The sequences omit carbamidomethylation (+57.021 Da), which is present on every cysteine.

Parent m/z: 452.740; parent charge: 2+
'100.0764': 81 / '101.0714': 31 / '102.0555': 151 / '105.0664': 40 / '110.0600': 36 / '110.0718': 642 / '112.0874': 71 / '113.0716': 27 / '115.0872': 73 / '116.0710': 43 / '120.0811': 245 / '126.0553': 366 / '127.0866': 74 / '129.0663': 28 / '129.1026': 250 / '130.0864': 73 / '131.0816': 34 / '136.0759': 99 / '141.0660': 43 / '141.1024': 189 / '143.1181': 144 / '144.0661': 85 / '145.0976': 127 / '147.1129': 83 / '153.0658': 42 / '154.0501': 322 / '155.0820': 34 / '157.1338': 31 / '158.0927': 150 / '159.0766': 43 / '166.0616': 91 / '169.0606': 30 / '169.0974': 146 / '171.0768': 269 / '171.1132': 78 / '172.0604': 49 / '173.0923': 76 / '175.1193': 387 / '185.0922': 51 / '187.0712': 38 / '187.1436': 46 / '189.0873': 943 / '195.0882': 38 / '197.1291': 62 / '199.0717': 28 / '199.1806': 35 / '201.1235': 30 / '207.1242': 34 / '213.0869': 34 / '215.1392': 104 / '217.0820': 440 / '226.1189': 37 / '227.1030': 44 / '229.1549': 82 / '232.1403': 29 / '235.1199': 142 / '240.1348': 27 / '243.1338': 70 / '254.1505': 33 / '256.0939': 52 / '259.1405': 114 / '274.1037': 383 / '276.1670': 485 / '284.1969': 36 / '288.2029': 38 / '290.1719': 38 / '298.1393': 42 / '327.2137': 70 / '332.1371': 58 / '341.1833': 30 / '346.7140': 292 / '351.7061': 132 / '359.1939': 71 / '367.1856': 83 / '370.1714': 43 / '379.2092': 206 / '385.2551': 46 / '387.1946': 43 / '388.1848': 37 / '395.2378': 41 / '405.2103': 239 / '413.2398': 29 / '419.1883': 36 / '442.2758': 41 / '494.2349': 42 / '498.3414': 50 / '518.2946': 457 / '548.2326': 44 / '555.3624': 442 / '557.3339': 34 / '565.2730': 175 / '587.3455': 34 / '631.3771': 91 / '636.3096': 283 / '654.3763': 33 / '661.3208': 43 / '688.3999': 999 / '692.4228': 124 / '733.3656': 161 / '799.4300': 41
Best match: SEGLIETR (confidence 99%)
PTMs: none
Chemical formula: C37H65N11O15
Intensity explained: 40%
Bond coverage: 6 of 7
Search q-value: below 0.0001
From protein: Methionine--tRNA ligase (metG, Q7WP45)
Protein positions: 113-120
Organism: Bordetella bronchiseptica
Neutral mass: 903.465 Da
Interpreted peaks: Imm-E at 102.06 | Imm-R-NH3 at 112.09 | y1-NH3 at 158.09 | y1 at 175.12 | a2 at 189.09 | b2-H2O at 199.07 | b2 at 217.08 | b3-H2O at 256.09 | y2-NH3 at 259.14 | b3 at 274.10 | y2 at 276.17 | internal GLI at 284.20 | y3-NH3 at 388.18 | y3 at 405.21 | internal EGLI at 413.24 | y4 at 518.29 | y5 at 631.38 | y6 at 688.40 | y7-H2O at 799.43
Probable second peptide in the scan: ATPAADFGR/2 at m/z 453.23, with b2 at 173.09 | y2 at 232.14 | b4 at 341.18 | y3 at 379.21 | y4 at 494.23 | y5 at 565.27 | y6 at 636.31 | y7 at 733.37

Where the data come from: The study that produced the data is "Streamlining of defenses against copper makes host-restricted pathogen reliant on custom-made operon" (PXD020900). Sample species: Bordetella bronchiseptica. Experimental condition: material: cells; medium: Stainer-Scholte medium. The proteins had been digested by trypsin. Acquisition instrument: Q Exactive.